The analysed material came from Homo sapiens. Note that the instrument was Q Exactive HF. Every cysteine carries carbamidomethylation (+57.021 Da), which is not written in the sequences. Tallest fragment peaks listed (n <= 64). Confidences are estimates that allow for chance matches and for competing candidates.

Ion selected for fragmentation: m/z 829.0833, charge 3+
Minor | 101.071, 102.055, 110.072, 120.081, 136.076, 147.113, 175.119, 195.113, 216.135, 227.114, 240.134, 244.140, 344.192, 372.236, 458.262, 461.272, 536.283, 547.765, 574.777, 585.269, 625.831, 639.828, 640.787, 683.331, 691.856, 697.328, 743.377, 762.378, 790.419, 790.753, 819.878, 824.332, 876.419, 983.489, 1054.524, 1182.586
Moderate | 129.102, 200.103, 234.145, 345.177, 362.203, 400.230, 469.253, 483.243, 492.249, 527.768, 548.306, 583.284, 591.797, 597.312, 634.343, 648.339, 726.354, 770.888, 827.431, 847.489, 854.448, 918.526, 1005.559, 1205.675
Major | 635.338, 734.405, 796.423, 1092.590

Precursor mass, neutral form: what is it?
(m/z − 1.00728) × 3 = 2484.228 Da.

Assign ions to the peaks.
ion	m/z
immonium Q	101.071
immonium E	102.055
y1-H2O	129.102
y1	147.113
internal AQ	200.103
y2-H2O	216.135
b2-NH3	227.114
y2	234.145
b2	244.140
y3-H2O	344.192
y3-NH3	345.177
y3	362.203
a4	372.236
b4	400.230
y4	461.272
b5-H3PO4	469.253
b9-H3PO4²⁺	492.249
b10-H3PO4²⁺	527.768
y5	548.306
b11-H3PO4²⁺	591.797
b6-H3PO4	597.312
y6	635.338
b11²⁺	640.787
b12-H3PO4²⁺	648.339
b13-H3PO4²⁺	691.856
b12²⁺	697.328
b7-H3PO4	726.354
y7	734.405
b15-H3PO4²⁺	770.888
parent-H3PO4³⁺	796.423
b15²⁺	819.878
b7	824.332
b16-H3PO4²⁺	827.431
y8	847.489
b8-H3PO4	854.448
b16²⁺	876.419
y9	918.526
b9-H3PO4	983.489
y10	1005.559
b10-H3PO4	1054.524
y11	1092.590
b11-H3PO4	1182.586
y12	1205.675

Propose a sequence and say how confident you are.
- SRGVS[Phospho]QEKEAQISSAIVSSVQSK - 99%